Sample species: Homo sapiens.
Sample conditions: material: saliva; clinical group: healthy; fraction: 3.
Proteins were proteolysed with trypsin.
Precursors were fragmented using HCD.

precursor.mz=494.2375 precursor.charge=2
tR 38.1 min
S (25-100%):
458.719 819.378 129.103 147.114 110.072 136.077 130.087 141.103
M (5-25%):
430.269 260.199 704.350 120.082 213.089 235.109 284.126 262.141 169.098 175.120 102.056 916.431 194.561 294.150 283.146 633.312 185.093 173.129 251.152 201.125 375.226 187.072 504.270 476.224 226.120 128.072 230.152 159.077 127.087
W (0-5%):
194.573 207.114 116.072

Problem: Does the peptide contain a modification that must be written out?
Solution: Negative.

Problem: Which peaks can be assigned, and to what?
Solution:
| m/z | ion |
|---|---|
| 102.056 | immonium E |
| 129.103 | y1-H2O+ |
| 130.087 | y1-NH3+ |
| 141.103 | a2+ |
| 147.114 | y1+ |
| 159.077 | int. DA-CO |
| 169.098 | b2+ |
| 185.093 | int. PD-CO |
| 187.072 | int. DA |
| 213.089 | int. PD |
| 262.141 | y2+ |
| 284.126 | b3+ |
| 375.226 | y3+ |
| 458.719 | y8++ |
| 504.270 | y4+ |
| 633.312 | y5+ |
| 704.350 | y6+ |
| 819.378 | y7+ |
| 916.431 | y8+ |

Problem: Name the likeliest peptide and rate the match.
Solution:
1. APDAEELDK - 0.99

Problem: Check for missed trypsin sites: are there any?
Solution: No, none.